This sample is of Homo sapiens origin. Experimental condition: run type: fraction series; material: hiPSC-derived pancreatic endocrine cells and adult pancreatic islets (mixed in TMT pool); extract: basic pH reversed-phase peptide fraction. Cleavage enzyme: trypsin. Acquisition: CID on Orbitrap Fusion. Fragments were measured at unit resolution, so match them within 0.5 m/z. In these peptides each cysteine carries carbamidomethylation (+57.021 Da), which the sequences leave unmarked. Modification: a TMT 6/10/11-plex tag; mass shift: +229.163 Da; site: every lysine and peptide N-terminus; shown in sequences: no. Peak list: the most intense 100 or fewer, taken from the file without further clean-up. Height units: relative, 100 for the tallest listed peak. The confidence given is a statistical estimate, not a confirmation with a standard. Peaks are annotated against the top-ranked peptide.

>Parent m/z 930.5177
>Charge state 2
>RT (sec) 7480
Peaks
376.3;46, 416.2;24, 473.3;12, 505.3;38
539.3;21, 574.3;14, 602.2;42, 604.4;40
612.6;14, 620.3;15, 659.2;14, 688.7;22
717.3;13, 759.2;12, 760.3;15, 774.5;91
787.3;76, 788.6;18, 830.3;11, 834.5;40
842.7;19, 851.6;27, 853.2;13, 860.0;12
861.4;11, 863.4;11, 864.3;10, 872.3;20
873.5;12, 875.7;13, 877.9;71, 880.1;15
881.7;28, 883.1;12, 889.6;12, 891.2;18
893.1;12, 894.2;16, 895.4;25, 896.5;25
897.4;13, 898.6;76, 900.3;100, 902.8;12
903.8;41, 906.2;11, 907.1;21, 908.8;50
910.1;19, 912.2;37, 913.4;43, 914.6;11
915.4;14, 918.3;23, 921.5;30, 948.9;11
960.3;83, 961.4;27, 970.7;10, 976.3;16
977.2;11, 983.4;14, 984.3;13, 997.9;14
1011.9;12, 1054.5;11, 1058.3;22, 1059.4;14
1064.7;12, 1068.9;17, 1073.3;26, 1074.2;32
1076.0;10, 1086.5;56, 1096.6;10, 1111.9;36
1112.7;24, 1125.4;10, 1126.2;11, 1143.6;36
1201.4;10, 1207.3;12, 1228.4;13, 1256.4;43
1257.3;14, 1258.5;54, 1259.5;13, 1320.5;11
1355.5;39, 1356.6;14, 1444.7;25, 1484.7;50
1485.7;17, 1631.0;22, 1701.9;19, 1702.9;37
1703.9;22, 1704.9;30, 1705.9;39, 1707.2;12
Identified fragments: 376.3 = y1, 416.2 = b2, 473.3 = b3, 505.3 = y2, 574.3 = a4, 602.2 = b4, 604.4 = y3, 659.2 = b5, 717.3 = y4, 774.5 = y5, 787.3 = b6, 900.3 = b7, 921.5 = p-H2O^2+, 960.3 = y6, 961.4 = y6 iso1, 1086.5 = b8, 1125.4 = b9-H2O, 1143.6 = b9, 1256.4 = b10, 1257.3 = b10 iso1, 1258.5 = y9, 1259.5 = y9 iso1, 1355.5 = b11, 1356.6 = b11 iso1, 1444.7 = y11, 1484.7 = b12, 1485.7 = b12 iso1
Sequences that fit:
* GEGEGQIWGLVEK [99%]
Modifications: only the fixed ones; Elemental formula: C78[13C]8H136N18[15N]2O25; Monoisotopic mass: 1859.0195 Da; Precursor mass error: +0.7 ppm; Explained intensity: 41%; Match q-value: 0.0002; Organism: Homo sapiens; Precursor neutral mass: 1859.021 Da